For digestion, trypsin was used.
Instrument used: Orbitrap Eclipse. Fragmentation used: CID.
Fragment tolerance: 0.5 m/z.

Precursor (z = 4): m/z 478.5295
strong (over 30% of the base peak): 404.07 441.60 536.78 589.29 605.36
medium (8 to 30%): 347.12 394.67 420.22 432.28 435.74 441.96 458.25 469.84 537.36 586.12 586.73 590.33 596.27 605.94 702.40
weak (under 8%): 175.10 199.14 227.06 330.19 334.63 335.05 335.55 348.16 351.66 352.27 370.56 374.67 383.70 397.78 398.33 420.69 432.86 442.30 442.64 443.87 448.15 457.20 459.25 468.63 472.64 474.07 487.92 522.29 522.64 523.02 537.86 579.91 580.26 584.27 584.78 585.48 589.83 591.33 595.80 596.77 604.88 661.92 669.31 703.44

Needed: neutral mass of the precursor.
Multiplying (m/z − 1.00728) by 4 gives a neutral mass of 1910.089 Da.

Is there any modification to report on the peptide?
Yes. Modification(s): a TMTpro tag on the N-terminus and a TMTpro tag on K2.

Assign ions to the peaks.
175.10 is y1, 347.12 is y3, 589.29 is y5, 702.40 is y6, 351.66 is y6++, 420.22 is y7++, 536.78 is b4++, 605.36 is b5++, 404.07 is b5+++, 441.60 is b6+++, 458.25 is y4-H2O, 596.27 is b5-H2O++, 703.44 is y6 M+1

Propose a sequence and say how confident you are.
  [TMTpro]-GK[TMTpro]YDHLLETAR (firm, 99%)

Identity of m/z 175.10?
The ion observed at m/z 175.10 is y1. It represents the last residue (R), charge 1+.

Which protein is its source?
Carrier domain-containing protein (KY5_2298c, A0A291Q723), residues 603 to 613.

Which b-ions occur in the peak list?
b4, b5 and b6.